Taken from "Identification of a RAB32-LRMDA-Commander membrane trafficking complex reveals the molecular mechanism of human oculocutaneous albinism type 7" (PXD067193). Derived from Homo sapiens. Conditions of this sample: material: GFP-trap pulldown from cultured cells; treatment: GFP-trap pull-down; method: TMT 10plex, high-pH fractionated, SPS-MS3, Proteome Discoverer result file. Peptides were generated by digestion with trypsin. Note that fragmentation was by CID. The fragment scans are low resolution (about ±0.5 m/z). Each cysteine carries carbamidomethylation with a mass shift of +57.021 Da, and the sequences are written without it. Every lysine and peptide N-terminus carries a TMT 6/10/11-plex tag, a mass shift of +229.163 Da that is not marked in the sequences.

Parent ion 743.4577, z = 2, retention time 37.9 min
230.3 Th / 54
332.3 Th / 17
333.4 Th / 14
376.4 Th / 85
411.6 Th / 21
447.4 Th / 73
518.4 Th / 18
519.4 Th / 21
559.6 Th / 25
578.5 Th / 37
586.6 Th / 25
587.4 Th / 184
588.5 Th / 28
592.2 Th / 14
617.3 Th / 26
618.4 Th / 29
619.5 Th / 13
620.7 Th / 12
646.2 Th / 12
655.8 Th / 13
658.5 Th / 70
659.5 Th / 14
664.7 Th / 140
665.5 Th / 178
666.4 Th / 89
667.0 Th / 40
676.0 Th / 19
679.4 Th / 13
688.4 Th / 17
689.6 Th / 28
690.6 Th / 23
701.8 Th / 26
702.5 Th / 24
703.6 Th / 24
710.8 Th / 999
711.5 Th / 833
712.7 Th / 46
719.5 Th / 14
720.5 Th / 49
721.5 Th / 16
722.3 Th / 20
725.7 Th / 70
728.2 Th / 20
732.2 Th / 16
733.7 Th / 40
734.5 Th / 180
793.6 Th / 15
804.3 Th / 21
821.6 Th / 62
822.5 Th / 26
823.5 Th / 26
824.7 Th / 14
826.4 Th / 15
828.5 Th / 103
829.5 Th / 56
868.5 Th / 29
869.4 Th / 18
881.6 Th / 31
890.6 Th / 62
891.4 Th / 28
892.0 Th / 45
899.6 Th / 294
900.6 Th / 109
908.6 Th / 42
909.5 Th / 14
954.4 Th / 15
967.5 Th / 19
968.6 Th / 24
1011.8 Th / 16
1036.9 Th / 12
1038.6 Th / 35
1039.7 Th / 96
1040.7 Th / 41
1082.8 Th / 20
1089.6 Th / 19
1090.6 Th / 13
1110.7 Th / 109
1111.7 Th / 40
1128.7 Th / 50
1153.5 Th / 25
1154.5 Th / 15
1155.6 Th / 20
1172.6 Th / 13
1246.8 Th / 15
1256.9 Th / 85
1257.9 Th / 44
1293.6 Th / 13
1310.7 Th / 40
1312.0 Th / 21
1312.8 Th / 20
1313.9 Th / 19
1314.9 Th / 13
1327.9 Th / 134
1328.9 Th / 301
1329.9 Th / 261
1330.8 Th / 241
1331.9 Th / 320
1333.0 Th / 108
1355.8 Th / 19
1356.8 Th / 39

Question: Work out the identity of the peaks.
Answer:
376.4: y_1
447.4: y_2
578.5: y_3
665.5: y_4
828.5: y_5
899.6: y_6
587.4: b_1
658.5: b_2
821.6: b_3
908.6: b_4
1039.7: b_5
1110.7: b_6
881.6: y_6-18
890.6: b_4-18
559.6: a_1
734.5: precursor-18^2+
588.5: b_1 isotope
659.5: b_2 isotope
666.4: y_4 isotope
822.5: b_3 isotope
829.5: y_5 isotope
900.6: y_6 isotope
909.5: b_4 isotope
1040.7: b_5 isotope
1111.7: b_6 isotope

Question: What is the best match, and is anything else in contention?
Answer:
#1 KAYSMAK [confident, 99%]

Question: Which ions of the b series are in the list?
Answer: b1, b2, b3, b4, b5 and b6.

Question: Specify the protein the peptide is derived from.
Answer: Profilin-2 (PFN2, P35080), residues 127 to 133.